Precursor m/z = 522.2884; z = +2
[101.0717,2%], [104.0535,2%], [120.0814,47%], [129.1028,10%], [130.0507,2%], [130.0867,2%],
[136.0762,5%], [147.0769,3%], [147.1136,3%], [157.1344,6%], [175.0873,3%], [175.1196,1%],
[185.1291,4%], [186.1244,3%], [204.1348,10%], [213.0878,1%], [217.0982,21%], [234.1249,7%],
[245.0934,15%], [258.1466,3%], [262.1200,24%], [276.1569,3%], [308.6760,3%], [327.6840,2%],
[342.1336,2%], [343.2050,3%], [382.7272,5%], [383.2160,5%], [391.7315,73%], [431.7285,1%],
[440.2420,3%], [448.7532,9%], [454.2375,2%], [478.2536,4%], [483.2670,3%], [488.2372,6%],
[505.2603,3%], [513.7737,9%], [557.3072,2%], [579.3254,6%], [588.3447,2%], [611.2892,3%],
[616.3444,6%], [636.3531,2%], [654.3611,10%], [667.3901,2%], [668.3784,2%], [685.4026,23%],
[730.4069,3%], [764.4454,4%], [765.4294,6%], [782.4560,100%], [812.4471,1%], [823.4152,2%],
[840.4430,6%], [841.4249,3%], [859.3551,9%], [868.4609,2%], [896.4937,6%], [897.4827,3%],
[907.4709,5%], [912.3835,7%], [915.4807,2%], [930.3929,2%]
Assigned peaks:
mz,ion
147.1136,y1
204.1348,y2
588.3447,y5
685.4026,y6
343.2050,y6++
782.4560,y7
391.7315,y7++
896.4937,y8
448.7532,y8++
262.1200,b2
840.4430,b7
129.1028,y1-H2O
130.0867,y1-NH3
186.1244,y2-H2O
667.3901,y6-H2O
668.3784,y6-NH3
764.4454,y7-H2O
765.4294,y7-NH3
382.7272,y7-H2O++
383.2160,y7-NH3++
440.2420,y8-NH3++
245.0934,b2-NH3
823.4152,b7-NH3
234.1249,a2
812.4471,a7
513.7737,precursor-NH3++
579.3254,PPRVE internal
636.3531,PPRVEG internal
120.0814,F immonium
Matches: {"FNPPRVEGK": "secure, 99%"}
Calculated mass: 1042.5560 Da | Error: +6.0 ppm | Matched intensity: 74% | Backbone bonds with an ion: 6 of 8 | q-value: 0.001 | Protein: Adenylate kinase (adk, A0A1M6DJV5) | Residues: 141-149 | Precursor neutral mass: 1042.562 Da | Cleavage: one end was not made by the enzyme

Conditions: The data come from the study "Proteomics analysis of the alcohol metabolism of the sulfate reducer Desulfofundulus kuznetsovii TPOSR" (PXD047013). The origin of the sample is Desulfofundulus sp. TPOSR. Conditions of this sample: strain: TPOSR (DSM 110707); genome: GCF_011393055.1; material: cells; treatment: methanol (20 mM) as electron donor; time: mid-exponential phase. Protease: trypsin. MS/MS on Orbitrap Exploris 480, fragmentation by HCD.